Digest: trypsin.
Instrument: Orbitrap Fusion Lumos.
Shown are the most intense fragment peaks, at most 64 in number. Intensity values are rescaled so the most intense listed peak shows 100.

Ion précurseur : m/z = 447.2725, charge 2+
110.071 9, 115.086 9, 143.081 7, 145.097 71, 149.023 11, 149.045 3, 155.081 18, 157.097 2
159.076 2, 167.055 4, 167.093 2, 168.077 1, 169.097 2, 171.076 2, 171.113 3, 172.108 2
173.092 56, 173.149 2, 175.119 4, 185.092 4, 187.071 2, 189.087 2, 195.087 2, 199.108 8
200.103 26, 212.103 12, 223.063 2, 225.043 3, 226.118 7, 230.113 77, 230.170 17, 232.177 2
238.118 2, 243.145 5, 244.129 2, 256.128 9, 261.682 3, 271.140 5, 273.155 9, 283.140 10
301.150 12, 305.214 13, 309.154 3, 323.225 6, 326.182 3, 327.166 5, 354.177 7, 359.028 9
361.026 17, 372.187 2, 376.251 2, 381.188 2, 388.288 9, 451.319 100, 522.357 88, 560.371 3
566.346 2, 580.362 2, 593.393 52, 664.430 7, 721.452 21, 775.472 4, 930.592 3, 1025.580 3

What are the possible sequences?
1. TAGAAAK[+304.2071] (prob. 98%)

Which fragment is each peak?
115.086: int AA-CO; 143.081: int AA; 145.097: a2+; 155.081: b2-H2O+; 173.092: b2+; 200.103: int AGA; 212.103: b3-H2O+; 230.113: b3+; 271.140: int AGAA; 273.155: a4+; 283.140: b4-H2O+; 301.150: b4+; 305.214: tag ion; 354.177: b5-H2O+; 372.187: b5+; 451.319: y1+; 522.357: y2+; 593.393: y3+; 664.430: y4+; 721.452: y5+

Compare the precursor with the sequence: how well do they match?
Referenced to the computed m/z of 447.2724, the error is +0.2 ppm.

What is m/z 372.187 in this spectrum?
Ion: b5+. m/z: 372.187. Corresponds to the first 5 residues (TAGAA), charge 1+.

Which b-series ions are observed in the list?
b2, b3, b4 and b5.